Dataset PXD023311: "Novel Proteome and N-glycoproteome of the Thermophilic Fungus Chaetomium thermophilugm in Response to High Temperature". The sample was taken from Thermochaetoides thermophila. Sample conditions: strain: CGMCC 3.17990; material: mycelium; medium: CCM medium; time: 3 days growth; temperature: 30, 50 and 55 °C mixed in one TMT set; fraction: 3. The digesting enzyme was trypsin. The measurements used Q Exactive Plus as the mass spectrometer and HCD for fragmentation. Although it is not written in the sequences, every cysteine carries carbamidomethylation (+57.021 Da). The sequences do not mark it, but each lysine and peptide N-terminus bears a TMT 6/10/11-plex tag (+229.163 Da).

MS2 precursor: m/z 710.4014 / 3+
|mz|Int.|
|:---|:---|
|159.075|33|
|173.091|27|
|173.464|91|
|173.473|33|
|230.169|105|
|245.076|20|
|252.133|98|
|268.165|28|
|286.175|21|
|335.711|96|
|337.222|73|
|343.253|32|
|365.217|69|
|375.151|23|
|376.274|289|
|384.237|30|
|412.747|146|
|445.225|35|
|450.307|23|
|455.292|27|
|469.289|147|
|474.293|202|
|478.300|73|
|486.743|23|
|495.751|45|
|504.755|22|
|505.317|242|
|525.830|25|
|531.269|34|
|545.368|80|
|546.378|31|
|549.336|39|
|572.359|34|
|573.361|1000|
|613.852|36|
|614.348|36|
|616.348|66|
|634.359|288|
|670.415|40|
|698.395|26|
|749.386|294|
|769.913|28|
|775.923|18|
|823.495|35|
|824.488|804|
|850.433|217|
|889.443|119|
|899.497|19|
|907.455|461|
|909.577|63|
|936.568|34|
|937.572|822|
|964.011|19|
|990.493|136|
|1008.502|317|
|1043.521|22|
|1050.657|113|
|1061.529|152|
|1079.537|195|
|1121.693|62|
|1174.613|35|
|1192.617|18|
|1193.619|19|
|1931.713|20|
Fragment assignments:
mz,ion
376.27,y1
505.32,y2
634.36,y3
749.39,y4
850.43,y5
907.46,y6
1008.50,y7
504.76,y7++
1079.54,y8
1192.62,y9
343.25,b1
474.29,b2
573.36,b3
670.42,b4
824.49,b6
937.57,b7
1050.66,b8
1121.69,b9
616.35,y3-H2O
889.44,y6-H2O
445.23,y6-H2O++
990.49,y7-H2O
495.75,y7-H2O++
1061.53,y8-H2O
531.27,y8-H2O++
1174.61,y9-H2O
769.91,y13-H2O++
545.37,a3
909.58,a7
159.08,int(TG)
173.09,int(AT)
245.08,int(DE)
252.13,int(PPG)
268.17,int(PGL)
286.18,int(LAT)
365.22,int(PPGL)
375.15,int(TGTD)
478.30,int(PPGLL)
549.34,int(PPGLLA)
230.17,tag ion
1193.62,y9 isotope
Best candidate: LMVPPGLLATGTDEEK
Confidence in the match: secure
Modifications: only the fixed ones | Formula: C89[13C]8H163N19[15N]2O29S | Matched intensity: 87% | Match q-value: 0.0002 | Species: Chaetomium thermophilum | Precursor neutral mass: 2128.182 Da | Order not shown by the fragments: P5-G6